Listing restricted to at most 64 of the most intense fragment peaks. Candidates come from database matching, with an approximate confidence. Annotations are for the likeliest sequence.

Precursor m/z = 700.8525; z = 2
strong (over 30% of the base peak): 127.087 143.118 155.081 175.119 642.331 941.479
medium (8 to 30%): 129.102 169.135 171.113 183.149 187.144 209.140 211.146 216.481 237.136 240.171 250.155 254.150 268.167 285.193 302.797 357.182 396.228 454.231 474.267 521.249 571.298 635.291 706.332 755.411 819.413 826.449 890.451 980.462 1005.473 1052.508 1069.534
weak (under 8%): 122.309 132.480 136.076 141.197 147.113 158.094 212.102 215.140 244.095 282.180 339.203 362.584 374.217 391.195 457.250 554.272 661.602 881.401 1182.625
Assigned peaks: 155.081 b2+, 127.087 a2+, 642.331 y6-CH4SO+, 175.119 y1+, 941.479 y9-CH4SO+, 755.411 y7-CH4SO+, 826.449 y8-CH4SO+, 268.167 b3+, 706.332 y6+, 183.149 int. PL-CO, 1069.534 y10-CH4SO+, 819.413 y7+, 240.171 a3+, 454.231 int. PLQD, 890.451 y8+, 1005.473 y9+, 635.291 y5+, 250.155 b3-H2O+, 571.298 y5-CH4SO+, 396.228 b4+, 357.182 y3-NH3+, 521.249 y4+, 211.146 int. PL, 374.217 y3+, 1182.625 y11-CH4SO+, 244.095 int. QD, 339.203 int. PLQ, 457.250 y4-CH4SO+, 158.094 y1-NH3+
What it could be:
- GPLQDAIANM[Oxidation]AQR - 0.99
Calculated mass: 1399.6878 Da
Precursor mass error: +1.9 ppm
Intensity explained: 68%
Bond coverage: 10 of 12

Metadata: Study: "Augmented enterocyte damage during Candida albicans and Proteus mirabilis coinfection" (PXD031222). Species in the dataset: Candida albicans and Proteus mirabilis HI4320. Conditions of this sample: strain: HI4320; medium: KBM cell culture medium; treatment: none (unconditioned medium); time: 5 h. Protease: trypsin. Data were collected on Q Exactive HF.